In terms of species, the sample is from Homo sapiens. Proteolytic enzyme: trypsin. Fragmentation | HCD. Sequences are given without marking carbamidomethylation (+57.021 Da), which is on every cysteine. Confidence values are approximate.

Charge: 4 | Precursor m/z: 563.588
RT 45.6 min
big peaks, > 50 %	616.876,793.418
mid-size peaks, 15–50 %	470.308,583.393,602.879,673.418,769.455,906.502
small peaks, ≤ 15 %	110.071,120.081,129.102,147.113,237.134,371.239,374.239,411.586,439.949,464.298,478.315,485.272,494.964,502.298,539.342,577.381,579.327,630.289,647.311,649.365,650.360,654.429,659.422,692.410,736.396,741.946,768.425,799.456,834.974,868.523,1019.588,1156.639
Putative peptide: TRIVLADVKVHILGSFQNIK
Estimated probability: 0.99
Runners-up: nothing close
Molecular formula: C103H175N29O27 | Calculated mass: 2250.3212 Da | Bonds covered: 15 of 19 | Protein match: RNA-binding protein PNO1 (PNO1, Q9NRX1) | Protein positions: 200-219 | Species: Homo sapiens | Precursor neutral mass: 2250.323 Da | Order not shown by the fragments: T1-I3, K9-V10, N18-I19
Peaks accounted for: 147.113 is y1, 374.239 is y3, 502.298 is y4, 649.365 is y5, 736.396 is y6, 793.418 is y7, 906.502 is y8, 1019.588 is y9, 1156.639 is y10, 692.410 is y12++, 741.946 is y13++, 494.964 is y13+++, 799.456 is y14++, 834.974 is y15++, 371.239 is b3, 470.308 is b4, 583.393 is b5, 654.429 is b6, 769.455 is b7, 868.523 is b8, 616.876 is b11++, 411.586 is b11+++, 673.418 is b12++, 129.102 is y1-H2O, 485.272 is y4-NH3, 539.342 is b10-H2O++, 237.134 is int VH, 464.298 is int VKVH, 478.315 is int KVHI, 110.071 is immonium H, 120.081 is immonium F